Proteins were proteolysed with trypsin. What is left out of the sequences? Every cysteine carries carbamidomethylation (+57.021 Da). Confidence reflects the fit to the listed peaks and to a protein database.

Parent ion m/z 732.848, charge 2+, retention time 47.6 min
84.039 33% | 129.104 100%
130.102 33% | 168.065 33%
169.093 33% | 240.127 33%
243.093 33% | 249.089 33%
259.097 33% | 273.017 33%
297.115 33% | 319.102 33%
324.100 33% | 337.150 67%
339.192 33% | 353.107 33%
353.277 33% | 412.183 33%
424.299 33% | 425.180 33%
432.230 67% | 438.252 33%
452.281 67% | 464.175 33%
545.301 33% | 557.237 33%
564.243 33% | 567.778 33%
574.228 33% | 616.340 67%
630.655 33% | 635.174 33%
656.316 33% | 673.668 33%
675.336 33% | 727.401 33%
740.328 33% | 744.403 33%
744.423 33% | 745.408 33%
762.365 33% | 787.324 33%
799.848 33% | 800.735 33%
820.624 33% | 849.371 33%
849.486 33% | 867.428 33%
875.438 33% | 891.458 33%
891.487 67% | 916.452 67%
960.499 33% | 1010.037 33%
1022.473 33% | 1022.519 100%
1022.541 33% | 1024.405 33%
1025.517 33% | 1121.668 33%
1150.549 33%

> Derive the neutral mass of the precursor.
Taking the proton mass 1.00728 off the m/z and then multiplying by 2 gives 1463.681 Da.

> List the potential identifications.
1) EANQMFQALEQR (confidence 99%)

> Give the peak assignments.
545.301	y4
616.340	y5
744.403	y6
891.458	y7
1022.519	y8
1150.549	y9
574.228	b5
849.371	b7
297.115	b3-H2O
425.180	b4-H2O

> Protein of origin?
Large ribosomal subunit protein uL4 (rplD, P56032, Helicobacter pylori), residues 145 to 156.

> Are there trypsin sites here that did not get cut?
There are none.

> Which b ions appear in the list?
b5 and b7.